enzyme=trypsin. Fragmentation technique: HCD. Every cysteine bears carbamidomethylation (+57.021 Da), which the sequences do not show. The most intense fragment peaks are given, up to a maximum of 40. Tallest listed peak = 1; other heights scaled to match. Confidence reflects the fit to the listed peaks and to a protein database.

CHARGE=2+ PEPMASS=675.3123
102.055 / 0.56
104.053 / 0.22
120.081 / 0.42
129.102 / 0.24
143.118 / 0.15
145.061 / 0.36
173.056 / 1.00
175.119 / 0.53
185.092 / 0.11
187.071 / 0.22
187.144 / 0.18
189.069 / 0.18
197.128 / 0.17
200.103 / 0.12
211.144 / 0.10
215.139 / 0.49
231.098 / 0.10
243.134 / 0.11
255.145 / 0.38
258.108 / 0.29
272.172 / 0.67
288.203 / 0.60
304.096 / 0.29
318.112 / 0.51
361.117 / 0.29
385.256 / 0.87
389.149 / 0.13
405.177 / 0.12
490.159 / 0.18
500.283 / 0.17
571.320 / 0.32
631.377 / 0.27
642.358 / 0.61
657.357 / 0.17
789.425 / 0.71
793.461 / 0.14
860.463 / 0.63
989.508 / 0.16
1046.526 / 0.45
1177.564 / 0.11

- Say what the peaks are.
  175.119: y1 +R
272.172: y2 +P
385.256: y3 +I
500.283: y4 +D
571.320: y5 +A
642.358: y6 +A
789.425: y7 +F
860.463: y8 +A
989.508: y9 +E
1046.526: y10 +G
1177.564: y11 +M
173.056: b1 +(carb)-E
304.096: b2 +M
361.117: b3 +G
490.159: b4 +E
255.145: y2-NH3
145.061: a1
187.071: int GE
189.069: int MG
211.144: int IP
258.108: int GEA
318.112: int MGE
389.149: int MGEA
405.177: int GEAF
102.055: Imm-E
104.053: Imm-M
120.081: Imm-F

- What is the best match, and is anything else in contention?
  (carb)-EMGEAFAADIPR [0.99]

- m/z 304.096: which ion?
  The signal at m/z 304.096 corresponds to b2, namely the first 2 residues (EM), charge 1+.

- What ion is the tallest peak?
  m/z 173.056 corresponds to b1, i.e. the first residue (E), charge 1+.

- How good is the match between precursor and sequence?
  Using the theoretical m/z of 675.3114, one obtains an error of +1.4 ppm.